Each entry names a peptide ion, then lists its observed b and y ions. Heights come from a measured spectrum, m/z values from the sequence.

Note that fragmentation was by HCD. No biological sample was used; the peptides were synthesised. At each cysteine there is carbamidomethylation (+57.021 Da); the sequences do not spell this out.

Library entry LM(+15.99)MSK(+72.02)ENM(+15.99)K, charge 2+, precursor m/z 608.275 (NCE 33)
> 1102.458 = 9 = y8
> 955.422 = 100 = y7
> 824.382 = 67 = y6
> 737.350 = 24 = y5
> 551.732 = 10 = y8(2+)
> 537.234 = 22 = y4
> 478.215 = 5 = y7(2+)
> 412.695 = 2 = y6(2+)
> 408.191 = 25 = y3
> 392.167 = 8 = b3
> 369.179 = 2 = y5(2+)
> 340.161 = 2 = b5(2+)
> 294.148 = 14 = y2
> 261.127 = 74 = b2
> 147.113 = 22 = y1

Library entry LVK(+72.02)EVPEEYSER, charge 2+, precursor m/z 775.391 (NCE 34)
> 1436.690 = 2 = y11
> 1337.622 = 20 = y10
> 1137.506 = 34 = y9
> 1008.463 = 30 = y8
> 909.395 = 100 = y7
> 812.342 = 2 = y6
> 683.299 = 8 = y5
> 641.387 = 1 = b5
> 554.257 = 8 = y4
> 542.318 = 11 = b4
> 455.201 = 3 = y7(2+)
> 413.276 = 18 = b3
> 391.194 = 3 = y3
> 304.162 = 1 = y2
> 213.160 = 5 = b2
> 175.119 = 17 = y1

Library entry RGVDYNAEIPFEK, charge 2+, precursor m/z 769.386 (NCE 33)
> 1391.659 = 13 = b12
> 1262.616 = 12 = b11
> 1110.547 = 4 = y9
> 1018.495 = 72 = b9
> 905.411 = 100 = b8
> 776.369 = 11 = b7
> 705.331 = 6 = b6
> 633.361 = 7 = y5
> 520.277 = 74 = y4
> 453.209 = 5 = b8(2+)
> 428.225 = 21 = b4
> 423.224 = 10 = y3
> 388.688 = 5 = b7(2+)
> 276.155 = 20 = y2
> 147.113 = 21 = y1

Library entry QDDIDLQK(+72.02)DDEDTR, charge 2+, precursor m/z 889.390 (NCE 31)
> 1534.687 = 14 = y12
> 1419.660 = 10 = y11
> 1306.576 = 65 = y10
> 1191.549 = 43 = y9
> 1078.465 = 50 = y8
> 950.406 = 74 = y7
> 750.290 = 44 = y6
> 700.315 = 5 = b6
> 653.792 = 6 = y10(2+)
> 635.263 = 42 = y5
> 596.278 = 2 = y9(2+)
> 587.231 = 16 = b5
> 572.262 = 2 = b9(2+)
> 539.736 = 1 = y8(2+)
> 520.236 = 33 = y4
> 514.748 = 4 = b8(2+)
> 472.204 = 46 = b4
> 391.194 = 16 = y3
> 359.120 = 60 = b3
> 276.167 = 100 = y2
> 244.093 = 31 = b2
> 175.119 = 75 = y1